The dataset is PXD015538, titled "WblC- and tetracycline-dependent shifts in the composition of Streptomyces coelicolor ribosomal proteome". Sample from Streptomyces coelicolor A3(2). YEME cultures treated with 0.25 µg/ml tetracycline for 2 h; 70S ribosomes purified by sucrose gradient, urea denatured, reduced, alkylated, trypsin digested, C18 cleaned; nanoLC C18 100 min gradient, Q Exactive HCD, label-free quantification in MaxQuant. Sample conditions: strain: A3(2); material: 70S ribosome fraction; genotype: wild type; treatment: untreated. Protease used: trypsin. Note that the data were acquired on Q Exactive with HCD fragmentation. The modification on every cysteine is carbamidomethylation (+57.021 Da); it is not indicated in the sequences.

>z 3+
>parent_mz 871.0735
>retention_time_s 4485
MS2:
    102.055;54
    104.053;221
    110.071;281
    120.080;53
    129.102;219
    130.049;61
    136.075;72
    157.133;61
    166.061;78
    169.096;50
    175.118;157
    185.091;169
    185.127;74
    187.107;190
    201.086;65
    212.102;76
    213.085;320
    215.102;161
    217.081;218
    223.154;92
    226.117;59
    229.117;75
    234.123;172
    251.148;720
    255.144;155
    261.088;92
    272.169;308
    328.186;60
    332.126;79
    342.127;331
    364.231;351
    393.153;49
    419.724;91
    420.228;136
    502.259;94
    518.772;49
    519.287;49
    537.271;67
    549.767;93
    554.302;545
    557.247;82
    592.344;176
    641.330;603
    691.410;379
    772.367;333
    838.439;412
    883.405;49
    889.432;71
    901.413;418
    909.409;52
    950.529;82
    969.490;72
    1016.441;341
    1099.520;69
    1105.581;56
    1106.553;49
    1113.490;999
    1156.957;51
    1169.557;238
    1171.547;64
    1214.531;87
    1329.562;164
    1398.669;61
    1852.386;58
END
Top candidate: LHILDVM(+15.99)MEAIDTPDEMSPNAPR
Conf.: 0.98
Not ruled out: -
Monoisotopic mass: 2610.2128 Da; Precursor mass error: -5.4 ppm; Backbone bonds with an ion: 18 of 22; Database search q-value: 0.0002; Species: Streptomyces coelicolor; Neutral mass: 2610.199 Da
Peaks accounted for: immonium E at 102.055, immonium M at 104.053, immonium H at 110.071, internal AI-28 at 157.133, internal AP at 169.096, y1 at 175.118, internal SP at 185.091, internal AI at 185.127, internal DV-28 at 187.107, internal EA at 201.086, internal PN at 212.102, internal PD at 213.085, internal DV at 215.102, internal DT at 217.081, a2 at 223.154, internal LD at 229.117, b2 at 251.148, y2-17 at 255.144, internal ME at 261.088, y2 at 272.169, internal LDV at 328.186, internal MEA at 332.126, internal PDE at 342.127, b3 at 364.231, b7^2 at 419.724, y5-17 at 537.271, b9^2 at 549.767, y5 at 554.302, y10^2 at 557.247, b5 at 592.344, y6 at 641.330, b6 at 691.410, y7 at 772.367, b7 at 838.439, y8-18 at 883.405, y8 at 901.413, b8 at 969.490, y9 at 1016.441, y10 at 1113.490, b10 at 1169.557, y11 at 1214.531, y12 at 1329.562